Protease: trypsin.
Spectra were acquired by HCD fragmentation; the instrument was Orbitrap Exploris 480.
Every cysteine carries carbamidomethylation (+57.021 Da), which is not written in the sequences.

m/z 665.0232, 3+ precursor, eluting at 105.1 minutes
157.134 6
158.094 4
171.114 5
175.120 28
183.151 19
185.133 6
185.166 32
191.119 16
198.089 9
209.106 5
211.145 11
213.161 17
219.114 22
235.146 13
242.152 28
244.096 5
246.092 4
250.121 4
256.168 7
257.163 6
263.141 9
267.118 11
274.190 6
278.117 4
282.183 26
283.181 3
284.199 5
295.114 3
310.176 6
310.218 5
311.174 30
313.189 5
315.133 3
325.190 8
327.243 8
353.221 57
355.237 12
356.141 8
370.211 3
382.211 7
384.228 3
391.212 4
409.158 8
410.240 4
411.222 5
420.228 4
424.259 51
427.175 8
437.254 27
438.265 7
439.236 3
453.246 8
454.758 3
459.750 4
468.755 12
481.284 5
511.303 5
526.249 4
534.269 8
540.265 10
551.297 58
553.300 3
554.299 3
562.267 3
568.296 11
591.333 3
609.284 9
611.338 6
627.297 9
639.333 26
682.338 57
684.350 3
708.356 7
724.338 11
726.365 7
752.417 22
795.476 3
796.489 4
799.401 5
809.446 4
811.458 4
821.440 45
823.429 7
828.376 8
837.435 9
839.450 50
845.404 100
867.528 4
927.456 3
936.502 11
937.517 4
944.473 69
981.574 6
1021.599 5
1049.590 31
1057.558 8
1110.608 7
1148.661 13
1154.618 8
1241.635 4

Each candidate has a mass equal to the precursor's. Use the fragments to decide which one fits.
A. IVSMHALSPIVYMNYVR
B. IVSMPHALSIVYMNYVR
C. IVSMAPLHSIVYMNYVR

A (IVSMHALSPIVYMNYVR). Matched b and y ions by option: 20 for A, 13 for B and 13 for C.

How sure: 0.99
Ions assigned:
- 158.094: y1-NH3+
- 175.120: y1+
- 183.151: int(PI-CO)
- 185.166: a2+
- 209.106: int(HA)
- 211.145: int(PI)
- 213.161: b2+
- 235.146: int(VY-CO)
- 246.092: int(MN)
- 250.121: int(NY-CO)
- 257.163: y2-NH3+
- 263.141: int(VY)
- 267.118: int(YM-CO)
- 274.190: y2+
- 278.117: int(NY)
- 282.183: b3-H2O+
- 295.114: int(YM)
- 356.141: int(SMH)
- 409.158: int(YMN)
- 411.222: b8-H2O++
- 420.228: b8++
- 437.254: y3+
- 459.750: b9-H2O++
- 468.755: b9++
- 534.269: y4-NH3+
- 551.297: y4+
- 568.296: b5+
- 611.338: a6+
- 639.333: b6+
- 682.338: y5+
- 752.417: b7+
- 811.458: a8+
- 821.440: b8-H2O+
- 828.376: y6-NH3+
- 839.450: b8+
- 845.404: y6+
- 936.502: b9+
- 944.473: y7+
- 1021.599: a10+
- 1049.590: b10+
- 1057.558: y8+
- 1148.661: b11+
- 1154.618: y9+
- 1241.635: y10+